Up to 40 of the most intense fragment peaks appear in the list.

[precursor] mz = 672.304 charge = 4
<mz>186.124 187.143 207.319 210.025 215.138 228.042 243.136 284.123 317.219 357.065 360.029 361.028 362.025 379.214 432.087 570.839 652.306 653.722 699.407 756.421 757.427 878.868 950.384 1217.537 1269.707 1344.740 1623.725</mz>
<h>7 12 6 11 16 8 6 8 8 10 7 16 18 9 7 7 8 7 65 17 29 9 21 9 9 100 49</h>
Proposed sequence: none found
Measured neutral mass: 2685.187 Da

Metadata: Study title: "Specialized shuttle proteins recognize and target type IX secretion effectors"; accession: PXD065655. Taxonomy: Flavobacterium johnsoniae. Experimental condition: strain: CJ1827 (streptomycin-resistant derivative of ATCC 17061); material: cell lysate; medium: Casitone Yeast Extract (CYE); extract: anti-GFP co-immunoprecipitation after DSSO cross-linking. Peptides were produced with trypsin as the protease. Run on Q Exactive Plus. Multiply charged fragments may be listed at their singly charged m/z, since the data were charge-deconvoluted.